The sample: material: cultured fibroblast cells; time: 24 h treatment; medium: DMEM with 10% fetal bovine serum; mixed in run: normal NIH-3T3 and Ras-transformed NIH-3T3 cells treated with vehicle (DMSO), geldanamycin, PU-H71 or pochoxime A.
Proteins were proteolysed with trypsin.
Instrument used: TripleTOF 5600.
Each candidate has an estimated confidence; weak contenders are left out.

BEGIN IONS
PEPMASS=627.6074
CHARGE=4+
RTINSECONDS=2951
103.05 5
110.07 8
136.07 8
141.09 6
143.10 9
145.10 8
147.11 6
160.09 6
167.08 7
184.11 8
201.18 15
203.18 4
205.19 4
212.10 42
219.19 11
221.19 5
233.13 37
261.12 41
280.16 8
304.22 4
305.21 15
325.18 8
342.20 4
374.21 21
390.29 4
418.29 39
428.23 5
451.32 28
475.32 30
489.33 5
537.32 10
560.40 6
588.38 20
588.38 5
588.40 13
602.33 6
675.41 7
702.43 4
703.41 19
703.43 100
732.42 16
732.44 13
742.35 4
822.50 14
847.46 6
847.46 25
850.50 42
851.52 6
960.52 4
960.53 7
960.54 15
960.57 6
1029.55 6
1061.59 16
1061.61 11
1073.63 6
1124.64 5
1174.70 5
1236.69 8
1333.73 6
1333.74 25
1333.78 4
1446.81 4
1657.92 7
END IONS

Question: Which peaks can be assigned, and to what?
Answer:
m/z 451.32: y1 +K[iTRAQ8plex]
m/z 588.38: y2 +H
m/z 675.41: y3 +S
m/z 732.44: y4 +G
m/z 847.46: y5 +D
m/z 960.54: y6 +I
m/z 1073.63: y7 +L
m/z 537.32: y7^2
m/z 1236.69: y8 +Y
m/z 1333.74: y9 +P
m/z 1446.81: y10 +L
m/z 1657.92: y12 +PN
m/z 602.33: y13^3 +F
m/z 960.52: y14^2 +D
m/z 418.29: b1 +[iTRAQ8plex]-L
m/z 475.32: b2 +G
m/z 588.40: b3 +L
m/z 703.43: b4 +D
m/z 850.50: b5 +F
m/z 1061.59: b7 +PN
m/z 560.40: a3
m/z 822.50: a5
m/z 212.10: int PN
m/z 233.13: int PY-CO
m/z 261.12: int PY
m/z 325.18: int PNL
m/z 342.20: int LID
m/z 374.21: int LPY
m/z 110.07: imm H

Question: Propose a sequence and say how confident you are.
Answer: [iTRAQ8plex]-LGLDFPNLPYLIDGSHK[iTRAQ8plex] (confident, 99%)

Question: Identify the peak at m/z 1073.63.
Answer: The identity of the m/z 1073.63 peak is y7: the last 7 residues (LIDGSHK), charge 1+.

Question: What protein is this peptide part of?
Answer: Glutathione S-transferase Mu 3 (Gstm3, P19639), residues 53 to 69; the same sequence is also encoded elsewhere (other genes: 5).

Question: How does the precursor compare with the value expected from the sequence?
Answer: The theoretical value, m/z 627.6084, yields a relative error of -1.6 ppm.

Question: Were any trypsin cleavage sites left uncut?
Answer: Count: 0.